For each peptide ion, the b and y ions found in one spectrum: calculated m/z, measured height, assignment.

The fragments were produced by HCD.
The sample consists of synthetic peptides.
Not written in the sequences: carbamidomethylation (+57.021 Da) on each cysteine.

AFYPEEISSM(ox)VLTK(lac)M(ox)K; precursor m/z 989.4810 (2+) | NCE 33
147.113: 36 "y1" | 219.113: 85 "b2" |
294.148: 47 "y2" | 382.176: 11 "b3" |
494.264: 50 "y3" | 595.312: 97 "y4" |
708.396: 45 "y5" | 737.314: 7 "b6" |
798.897: 38 "y13++" | 807.464: 28 "y6" |
880.428: 11 "y14++" | 954.500: 16 "y7" |
1041.532: 32 "y8" | 1128.564: 100 "y9" |
1241.648: 41 "y10" | 1370.691: 22 "y11" |
1499.733: 16 "y12" | 1596.786: 40 "y13"

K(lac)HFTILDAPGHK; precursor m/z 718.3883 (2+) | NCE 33
147.113: 4 "y1" | 284.172: 11 "y2" |
338.182: 100 "b2" | 341.193: 3 "y3" |
369.201: 2 "y7++" | 438.246: 46 "y4" |
464.250: 1 "b7++" | 485.251: 27 "b3" |
509.283: 26 "y5" | 586.298: 8 "b4" |
618.330: 17 "y11++" | 624.310: 10 "y6" |
645.336: 2 "b11++" | 699.382: 7 "b5" |
737.394: 15 "y7" | 812.466: 4 "b6" |
850.478: 11 "y8" | 927.493: 11 "b7" |
951.526: 28 "y9" | 998.531: 9 "b8" |
1098.594: 52 "y10" | 1152.605: 4 "b10" |
1235.653: 2 "y11" | 1289.664: 1 "b11"

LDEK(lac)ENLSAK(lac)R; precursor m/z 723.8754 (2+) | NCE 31
175.119: 100 "y1" | 229.118: 20 "b2" |
358.161: 5 "b3" | 375.235: 5 "y2" |
401.185: 2 "b6++" | 446.272: 17 "y3" |
533.304: 45 "y4" | 545.299: 7 "y8++" |
558.277: 7 "b4" | 609.820: 1 "y9++" |
646.388: 20 "y5" | 687.320: 6 "b5" |
760.431: 30 "y6" | 801.362: 1 "b6" |
889.474: 37 "y7" | 914.447: 2 "b7" |
1089.590: 14 "y8" | 1218.632: 4 "y9" |
1333.659: 4 "y10"

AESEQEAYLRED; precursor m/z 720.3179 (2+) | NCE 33
134.045: 5 "y1" | 201.087: 87 "b2" |
288.119: 33 "b3" | 419.188: 49 "y3" |
532.273: 56 "y4" | 695.336: 84 "y5" |
766.373: 100 "y6" | 895.416: 90 "y7" |
1023.474: 97 "y8" | 1152.517: 31 "y9" |
1239.549: 93 "y10"

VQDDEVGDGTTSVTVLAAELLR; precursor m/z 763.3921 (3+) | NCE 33
175.119: 21 "y1" | 228.134: 25 "b2" |
288.203: 10 "y2" | 343.161: 6 "b3" |
393.248: 1 "y7++" | 401.287: 14 "y3" |
458.188: 5 "b4" | 530.330: 17 "y4" |
587.231: 19 "b5" | 601.367: 53 "y5" |
672.404: 94 "y6" | 686.299: 19 "b6" |
743.321: 7 "b7" | 785.488: 100 "y7" |
858.348: 9 "b8" | 884.556: 35 "y8" |
915.369: 5 "b9" | 985.604: 81 "y9" |
1016.417: 7 "b10" | 1084.672: 11 "y10" |
1117.464: 3 "b11" | 1171.704: 13 "y11" |
1204.496: 4 "b12" | 1272.752: 7 "y12" |
1303.565: 1 "b13" | 1404.613: 2 "b14" |
1602.870: 1 "y16"